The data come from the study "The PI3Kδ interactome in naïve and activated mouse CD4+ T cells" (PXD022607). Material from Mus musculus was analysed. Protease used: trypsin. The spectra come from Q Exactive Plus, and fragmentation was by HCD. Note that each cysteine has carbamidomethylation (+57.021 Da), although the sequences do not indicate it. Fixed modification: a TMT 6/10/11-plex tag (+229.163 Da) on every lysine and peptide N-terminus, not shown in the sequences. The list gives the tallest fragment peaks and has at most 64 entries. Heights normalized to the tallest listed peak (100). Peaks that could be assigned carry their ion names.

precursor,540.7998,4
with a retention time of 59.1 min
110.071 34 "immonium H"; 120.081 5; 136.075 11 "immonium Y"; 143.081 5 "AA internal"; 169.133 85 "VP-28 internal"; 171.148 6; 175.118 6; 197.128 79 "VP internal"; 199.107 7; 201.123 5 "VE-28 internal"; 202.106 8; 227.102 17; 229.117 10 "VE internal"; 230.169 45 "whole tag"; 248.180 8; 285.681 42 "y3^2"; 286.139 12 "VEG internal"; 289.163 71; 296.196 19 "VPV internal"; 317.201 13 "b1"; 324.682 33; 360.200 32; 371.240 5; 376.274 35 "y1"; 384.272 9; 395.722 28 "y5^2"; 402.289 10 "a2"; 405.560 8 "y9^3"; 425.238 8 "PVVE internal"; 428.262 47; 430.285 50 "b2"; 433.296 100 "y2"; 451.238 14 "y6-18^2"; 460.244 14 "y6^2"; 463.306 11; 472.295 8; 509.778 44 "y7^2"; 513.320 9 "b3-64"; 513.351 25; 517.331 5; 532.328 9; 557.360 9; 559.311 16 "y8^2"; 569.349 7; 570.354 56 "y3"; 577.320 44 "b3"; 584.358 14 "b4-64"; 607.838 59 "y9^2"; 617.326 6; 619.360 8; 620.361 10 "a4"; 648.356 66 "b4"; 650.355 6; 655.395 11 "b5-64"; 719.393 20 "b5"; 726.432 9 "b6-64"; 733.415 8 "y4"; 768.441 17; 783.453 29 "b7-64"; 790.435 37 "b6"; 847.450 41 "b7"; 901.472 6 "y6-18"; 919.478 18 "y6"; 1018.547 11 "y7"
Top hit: SIM[Oxidation]AAAGVPVVEGYHGK
Probability: 0.99
Other possibilities: n/a
PTMs: oxidation on M3
Chemical formula: C91[13C]8H160N22[15N]2O27S
Calculated monoisotopic mass: 2159.1815 Da
Taxon: Mus musculus